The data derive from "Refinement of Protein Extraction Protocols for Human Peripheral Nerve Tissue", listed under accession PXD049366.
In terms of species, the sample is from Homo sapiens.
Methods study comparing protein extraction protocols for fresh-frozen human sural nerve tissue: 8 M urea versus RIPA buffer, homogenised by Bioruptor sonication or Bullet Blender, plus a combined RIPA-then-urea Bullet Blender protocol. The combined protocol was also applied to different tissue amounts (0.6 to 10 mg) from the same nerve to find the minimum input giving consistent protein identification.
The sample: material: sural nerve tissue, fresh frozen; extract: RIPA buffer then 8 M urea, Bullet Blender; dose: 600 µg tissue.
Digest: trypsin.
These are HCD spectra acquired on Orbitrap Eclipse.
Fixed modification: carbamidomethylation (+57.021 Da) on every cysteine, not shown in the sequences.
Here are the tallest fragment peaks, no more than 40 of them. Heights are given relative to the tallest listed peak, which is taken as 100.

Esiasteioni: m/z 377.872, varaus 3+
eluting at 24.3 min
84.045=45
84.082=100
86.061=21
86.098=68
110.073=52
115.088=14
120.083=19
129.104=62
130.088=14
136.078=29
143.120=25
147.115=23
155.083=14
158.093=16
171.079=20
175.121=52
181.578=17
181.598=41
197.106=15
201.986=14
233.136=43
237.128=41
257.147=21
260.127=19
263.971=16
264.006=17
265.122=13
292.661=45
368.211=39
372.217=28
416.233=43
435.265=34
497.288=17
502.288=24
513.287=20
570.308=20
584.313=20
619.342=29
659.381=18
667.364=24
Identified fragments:
158.09: y1-NH3
175.12: y1
197.11: b2-NH3
233.14: b5++
257.15: y5++
368.21: b4
416.23: y4
513.29: y5
570.31: y6
619.34: b7
667.36: y7
Sequence: GRPGPPGPSGPR (99%)
Modified residues: none | Elemental formula: C48H78N18O14 | Calculated mass: 1130.5945 Da | Explained intensity: 27% | Bonds covered: 6 of 11 | Source protein: Collagen alpha-1(III) chain (COL3A1, P02461) | Residues: 561-572 | Species: Homo sapiens | Precursor neutral mass: 1130.594 Da